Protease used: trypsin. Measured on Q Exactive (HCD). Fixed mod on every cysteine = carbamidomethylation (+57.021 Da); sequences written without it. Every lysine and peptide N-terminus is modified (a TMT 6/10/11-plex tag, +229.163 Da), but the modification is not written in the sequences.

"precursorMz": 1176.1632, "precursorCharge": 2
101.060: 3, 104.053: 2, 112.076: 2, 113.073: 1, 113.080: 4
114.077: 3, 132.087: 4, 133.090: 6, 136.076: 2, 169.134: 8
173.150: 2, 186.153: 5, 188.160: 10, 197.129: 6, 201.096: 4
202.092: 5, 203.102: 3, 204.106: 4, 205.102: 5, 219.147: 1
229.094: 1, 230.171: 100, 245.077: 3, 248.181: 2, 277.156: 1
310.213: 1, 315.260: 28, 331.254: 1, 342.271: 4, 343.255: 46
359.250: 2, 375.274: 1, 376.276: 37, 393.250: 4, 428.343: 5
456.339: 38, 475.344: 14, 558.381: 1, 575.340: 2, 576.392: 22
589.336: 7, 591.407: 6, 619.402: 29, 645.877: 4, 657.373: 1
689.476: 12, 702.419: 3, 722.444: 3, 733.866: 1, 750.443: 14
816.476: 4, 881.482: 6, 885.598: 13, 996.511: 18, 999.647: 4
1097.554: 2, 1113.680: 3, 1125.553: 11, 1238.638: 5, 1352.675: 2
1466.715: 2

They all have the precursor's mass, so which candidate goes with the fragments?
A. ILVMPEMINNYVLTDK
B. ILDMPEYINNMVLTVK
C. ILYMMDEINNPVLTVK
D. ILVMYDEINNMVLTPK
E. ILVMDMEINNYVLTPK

Choice C, ILYMMDEINNPVLTVK. The number of matched b and y ions is 3 for A, 7 for B, 17 for C, 3 for D and 5 for E.

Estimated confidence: confident, 99%
Fragment assignments: y1 at 376.276 | y2 at 475.344 | y3 at 576.392 | y4 at 689.476 | y6 at 885.598 | y7 at 999.647 | y8 at 1113.680 | b1 at 343.255 | b2 at 456.339 | b3 at 619.402 | b4 at 750.443 | b5 at 881.482 | b6 at 996.511 | b7 at 1125.553 | b8 at 1238.638 | b9 at 1352.675 | b10 at 1466.715 | y1-NH3 at 359.250 | y3-H2O at 558.381 | a1 at 315.260 | a2 at 428.343 | a3 at 591.407 | a4 at 722.444 | a7 at 1097.554 | internal PV-CO at 169.134 | internal PV at 197.129 | internal NN at 229.094 | internal DE at 245.077 | internal LY at 277.156 | internal PVL at 310.213 | imm M at 104.053 | imm Y at 136.076 | tag ion at 230.171